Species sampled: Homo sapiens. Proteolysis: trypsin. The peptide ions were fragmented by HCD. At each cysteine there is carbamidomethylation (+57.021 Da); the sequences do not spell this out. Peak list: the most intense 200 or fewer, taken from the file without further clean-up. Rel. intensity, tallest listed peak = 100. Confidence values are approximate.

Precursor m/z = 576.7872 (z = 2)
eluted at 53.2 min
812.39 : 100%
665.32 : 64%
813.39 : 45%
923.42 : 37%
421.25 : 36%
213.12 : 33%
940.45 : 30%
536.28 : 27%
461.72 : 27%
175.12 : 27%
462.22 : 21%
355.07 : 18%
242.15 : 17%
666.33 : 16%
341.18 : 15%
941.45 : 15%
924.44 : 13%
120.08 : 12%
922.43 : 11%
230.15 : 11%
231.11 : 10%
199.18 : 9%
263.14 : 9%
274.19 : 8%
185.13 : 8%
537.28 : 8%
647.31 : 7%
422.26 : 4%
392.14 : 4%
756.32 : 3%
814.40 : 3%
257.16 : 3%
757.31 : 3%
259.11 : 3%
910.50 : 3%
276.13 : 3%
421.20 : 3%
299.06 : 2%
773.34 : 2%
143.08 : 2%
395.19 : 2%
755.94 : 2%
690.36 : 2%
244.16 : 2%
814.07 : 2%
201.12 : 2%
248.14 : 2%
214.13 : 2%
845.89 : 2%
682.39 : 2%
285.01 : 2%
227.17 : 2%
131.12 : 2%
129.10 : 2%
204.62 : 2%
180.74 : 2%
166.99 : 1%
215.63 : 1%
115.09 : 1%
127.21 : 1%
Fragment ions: [(175.12, "y1 +R"), (274.19, "y2 +V"), (421.25, "y3 +F"), (536.28, "y4 +D"), (665.32, "y5 +E"), (812.39, "y6 +F"), (940.45, "y7 +Q"), (213.12, "b2 +(ac)-GI"), (341.18, "b3 +Q"), (257.16, "y2-NH3"), (647.31, "y5-H2O"), (922.43, "y7-H2O"), (923.42, "y7-NH3"), (461.72, "y7-H2O++"), (185.13, "a2"), (242.15, "internal-IQ"), (248.14, "internal-QF-CO"), (276.13, "internal-QF"), (392.14, "internal-FED"), (120.08, "immonium F"), (214.13, "b2 isotope"), (422.26, "y3 isotope"), (462.22, "y7-H2O++ isotope"), (537.28, "y4 isotope"), (666.33, "y5 isotope"), (813.39, "y6 isotope"), (814.40, "y6 2nd isotope"), (941.45, "y7 isotope")]
First choice: (ac)-GIQFEDFVR
How sure: 99%
Competing matches: none in contention
Formula: C53H77N13O16 | Monoisotopic mass: 1151.5611 Da | Mass error: -1.1 ppm | Matched intensity: 82% | Bonds covered: 7 of 8 | Source protein: Carbohydrate sulfotransferase 10 (CHST10, O43529) | Species: Homo sapiens | Measured neutral mass: 1151.560 Da | Order not shown by the fragments: G1-I2